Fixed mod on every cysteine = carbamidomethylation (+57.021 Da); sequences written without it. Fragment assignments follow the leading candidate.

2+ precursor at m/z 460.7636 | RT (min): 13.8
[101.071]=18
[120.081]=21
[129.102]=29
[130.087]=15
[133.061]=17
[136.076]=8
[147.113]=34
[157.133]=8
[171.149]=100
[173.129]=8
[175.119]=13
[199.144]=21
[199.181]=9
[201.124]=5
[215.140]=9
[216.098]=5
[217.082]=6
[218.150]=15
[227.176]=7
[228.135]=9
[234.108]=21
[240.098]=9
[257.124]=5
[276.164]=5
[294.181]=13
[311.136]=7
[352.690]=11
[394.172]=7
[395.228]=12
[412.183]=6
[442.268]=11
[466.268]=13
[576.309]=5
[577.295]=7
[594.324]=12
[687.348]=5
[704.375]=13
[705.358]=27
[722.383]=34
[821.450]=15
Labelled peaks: 147.113: y1 +K | 294.181: y2 +F | 395.228: y3 +T | 466.268: y4 +A | 594.324: y5 +Q | 722.383: y6 +Q | 821.450: y7 +V | 199.144: b2 +VV | 129.102: y1-18 | 130.087: y1-17 | 576.309: y5-18 | 577.295: y5-17 | 704.375: y6-18 | 705.358: y6-17 | 352.690: y6-18^2 | 171.149: a2 | 228.135: internal VQ | 257.124: internal QQ | 101.071: imm(Q) | 120.081: imm(F)
Plausible peptides:
1) VVQQATFK - 0.99
Elemental formula: C42H69N11O12
Calculated mass: 919.5127 Da
Mass error: -0.1 ppm
Bond coverage: 7 of 7
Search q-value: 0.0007
Residues the ladder does not order: none

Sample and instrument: Cleavage enzyme: trypsin. The mass spectrometer used was Q Exactive HF, with HCD as the fragmentation method.